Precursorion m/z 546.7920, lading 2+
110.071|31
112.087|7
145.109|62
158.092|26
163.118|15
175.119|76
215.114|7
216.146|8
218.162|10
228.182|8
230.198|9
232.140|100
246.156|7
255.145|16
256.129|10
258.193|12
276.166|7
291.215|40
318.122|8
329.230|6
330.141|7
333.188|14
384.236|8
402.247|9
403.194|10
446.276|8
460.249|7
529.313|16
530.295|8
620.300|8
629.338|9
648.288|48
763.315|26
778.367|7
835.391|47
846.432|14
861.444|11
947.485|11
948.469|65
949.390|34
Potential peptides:
1. [iTRAQ4plex]-LGSASSVDGR | 99%
Mods: an iTRAQ 4-plex tag on the N-terminus
Precursor mass error: +0.1 ppm
Bond coverage: 6 of 9
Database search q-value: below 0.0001
Source protein: Coiled-coil domain-containing protein 27 (Ccdc27, Q3V036)
Protein positions: 132-141
Explained peaks: imm R-NH3 (112.087); cleaved tag (145.109); y1-NH3 (158.092); y1 (175.119); y2-NH3 (215.114); a1 (230.198); y2 (232.140); b1 (258.193); y3-NH3 (330.141); b3-H2O (384.236); b3 (402.247); y6 (620.300); b6-H2O (629.338); y8 (778.367); y9 (835.391); b8 (861.444)

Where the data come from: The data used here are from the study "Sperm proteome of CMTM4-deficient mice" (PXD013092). Origin (species): Mus musculus. Sample details: material: sperm; itraq mix: Cmtm4 knockout and wild type. For digestion, trypsin was used. Which instrument? Q Exactive.